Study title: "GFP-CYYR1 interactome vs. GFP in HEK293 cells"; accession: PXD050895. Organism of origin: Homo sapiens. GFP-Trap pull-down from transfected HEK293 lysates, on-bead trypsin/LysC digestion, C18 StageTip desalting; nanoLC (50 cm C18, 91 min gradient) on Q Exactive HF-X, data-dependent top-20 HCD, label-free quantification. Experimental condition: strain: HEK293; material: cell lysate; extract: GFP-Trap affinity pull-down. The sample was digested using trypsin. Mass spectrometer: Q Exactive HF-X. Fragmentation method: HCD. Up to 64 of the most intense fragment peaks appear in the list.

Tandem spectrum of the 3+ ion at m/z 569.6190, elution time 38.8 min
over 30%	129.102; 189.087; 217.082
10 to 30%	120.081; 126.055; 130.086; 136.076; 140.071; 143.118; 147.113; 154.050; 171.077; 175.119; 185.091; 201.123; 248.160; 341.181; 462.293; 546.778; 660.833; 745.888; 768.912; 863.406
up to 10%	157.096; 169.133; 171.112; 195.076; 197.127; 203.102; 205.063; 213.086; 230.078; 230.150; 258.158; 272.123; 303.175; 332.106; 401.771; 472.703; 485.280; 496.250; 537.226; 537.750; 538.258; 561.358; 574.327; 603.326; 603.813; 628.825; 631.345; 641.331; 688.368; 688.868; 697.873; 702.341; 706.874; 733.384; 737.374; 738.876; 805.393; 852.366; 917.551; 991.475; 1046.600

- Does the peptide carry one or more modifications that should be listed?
  The answer is no.

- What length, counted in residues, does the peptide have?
  15 amino acid residues.

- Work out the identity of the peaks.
  y1 = 147.113, y2 = 248.160, y4 = 462.293, y5 = 561.358, y7 2+ = 401.771, y8 = 917.551, y9 = 1046.600, y10 2+ = 574.327, y11 2+ = 631.345, y12 2+ = 688.368, y13 2+ = 745.888, b2 = 217.082, b3 = 332.106, y1-H2O = 129.102, y1-NH3 = 130.086, y2-H2O = 230.150, y13-NH3 2+ = 737.374, a2 = 189.087, y12 2+ 13C = 688.868

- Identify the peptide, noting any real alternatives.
    SEDNNTEDLKVTITK (secure, 99%)

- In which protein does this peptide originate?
  tRNA wybutosine-synthesizing protein 4 (LCMT2, O60294), residues 454 to 468.

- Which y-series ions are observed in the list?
  y1, y2, y4, y5, y7, y8, y9, y10, y11, y12 and y13.

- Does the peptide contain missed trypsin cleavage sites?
  1, located after K10.

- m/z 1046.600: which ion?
  Identity of m/z 1046.600: y9 - the last 9 residues (EDLKVTITK), charge 1+.